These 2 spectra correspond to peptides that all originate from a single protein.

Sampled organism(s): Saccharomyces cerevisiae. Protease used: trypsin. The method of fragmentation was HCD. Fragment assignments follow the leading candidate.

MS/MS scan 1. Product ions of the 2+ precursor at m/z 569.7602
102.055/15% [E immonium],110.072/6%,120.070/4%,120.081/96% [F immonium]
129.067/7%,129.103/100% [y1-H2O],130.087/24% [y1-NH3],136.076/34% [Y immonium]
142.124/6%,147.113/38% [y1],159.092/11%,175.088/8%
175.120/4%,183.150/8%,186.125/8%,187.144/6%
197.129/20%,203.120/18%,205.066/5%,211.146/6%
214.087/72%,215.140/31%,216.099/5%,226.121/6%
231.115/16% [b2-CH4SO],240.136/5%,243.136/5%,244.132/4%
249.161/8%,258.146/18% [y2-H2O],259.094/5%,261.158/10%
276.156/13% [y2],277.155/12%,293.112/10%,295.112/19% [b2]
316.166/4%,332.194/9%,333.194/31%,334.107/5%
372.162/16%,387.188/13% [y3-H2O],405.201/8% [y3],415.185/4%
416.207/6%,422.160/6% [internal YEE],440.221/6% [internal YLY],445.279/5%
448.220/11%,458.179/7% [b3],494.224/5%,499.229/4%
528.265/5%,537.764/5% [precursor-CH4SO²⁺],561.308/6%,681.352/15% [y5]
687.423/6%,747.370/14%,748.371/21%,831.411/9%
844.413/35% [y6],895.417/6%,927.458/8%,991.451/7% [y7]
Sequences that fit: {"FM[Oxidation]YLYEEK": "firm"}

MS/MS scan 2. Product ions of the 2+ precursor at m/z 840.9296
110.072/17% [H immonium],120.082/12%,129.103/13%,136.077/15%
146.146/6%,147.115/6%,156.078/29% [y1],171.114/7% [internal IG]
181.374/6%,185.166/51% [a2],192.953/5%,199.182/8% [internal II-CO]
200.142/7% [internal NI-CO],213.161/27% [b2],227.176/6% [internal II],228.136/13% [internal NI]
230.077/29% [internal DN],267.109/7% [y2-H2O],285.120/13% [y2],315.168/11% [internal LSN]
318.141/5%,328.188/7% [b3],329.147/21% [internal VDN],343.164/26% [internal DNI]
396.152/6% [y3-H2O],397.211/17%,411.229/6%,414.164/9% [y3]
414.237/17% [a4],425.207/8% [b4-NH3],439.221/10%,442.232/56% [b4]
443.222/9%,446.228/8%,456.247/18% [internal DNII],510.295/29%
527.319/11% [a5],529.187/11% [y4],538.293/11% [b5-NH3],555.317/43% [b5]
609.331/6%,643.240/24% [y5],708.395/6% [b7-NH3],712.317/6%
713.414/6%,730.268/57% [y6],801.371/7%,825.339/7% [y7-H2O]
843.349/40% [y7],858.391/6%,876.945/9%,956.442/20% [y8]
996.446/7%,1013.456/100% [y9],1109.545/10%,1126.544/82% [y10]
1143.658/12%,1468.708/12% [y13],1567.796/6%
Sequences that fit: {"IVDNIIGLLSNDEEH": "firm"}

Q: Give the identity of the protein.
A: Cytochrome B pre-mRNA-processing protein 2 (CBP2, P03874).

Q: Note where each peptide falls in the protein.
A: FMYLYEEK (594-601), IVDNIIGLLSNDEEH (616-630).

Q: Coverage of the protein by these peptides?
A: The peptides cover 23 of the 630 residues, i.e. 4%.